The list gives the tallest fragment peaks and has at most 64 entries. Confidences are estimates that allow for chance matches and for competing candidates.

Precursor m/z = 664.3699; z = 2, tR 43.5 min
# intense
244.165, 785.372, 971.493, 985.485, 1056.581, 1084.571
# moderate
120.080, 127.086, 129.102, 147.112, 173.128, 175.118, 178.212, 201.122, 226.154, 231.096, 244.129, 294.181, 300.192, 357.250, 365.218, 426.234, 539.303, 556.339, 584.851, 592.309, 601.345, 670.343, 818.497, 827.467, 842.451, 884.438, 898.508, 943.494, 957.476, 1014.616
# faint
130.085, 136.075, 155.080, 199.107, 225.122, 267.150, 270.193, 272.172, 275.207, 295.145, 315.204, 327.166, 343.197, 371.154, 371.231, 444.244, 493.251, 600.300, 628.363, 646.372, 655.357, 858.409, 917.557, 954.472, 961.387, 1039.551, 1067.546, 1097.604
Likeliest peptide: RIPYAPSGEIPK [very high, 99%]
Mass error: -3.3 ppm
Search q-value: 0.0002
Species: Homo sapiens
Measured neutral mass: 1326.725 Da
Explained peaks: y_1-H2O at 129.102 | y_1-NH3 at 130.085 | Imm-Y at 136.075 | y_1 at 147.112 | y_2-H2O at 226.154 | y_2 at 244.165 | b_2 at 270.193 | y_3 at 357.250 | internal-PSGE at 371.154 | b_5 at 601.345 | b_8 at 842.451 | y_9-H2O at 943.494 | b_9-NH3 at 954.472 | b_9 at 971.493 | a_10 at 1056.581 | b_10-NH3 at 1067.546 | b_10 at 1084.571
Probably mixed in: SGVVTVDMGGHIR/2 at m/z 664.34, with y_1 at 175.118 | b_3 at 244.129 | b_4 at 343.197 | b_5 at 444.244 | y_5 at 539.303 | y_6 at 670.343 | y_7 at 785.372 | y_8 at 884.438 | y_9 at 985.485

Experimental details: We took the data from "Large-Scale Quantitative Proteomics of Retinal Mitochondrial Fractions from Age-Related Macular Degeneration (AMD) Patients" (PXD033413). Sample organism: Homo sapiens. Sample conditions: material: retinal pigment epithelium, organelle-enriched fraction; clinical group: no AMD (Minnesota Grading System stage 1). The protease here was trypsin. Mass spectrometer used: Orbitrap Fusion Lumos.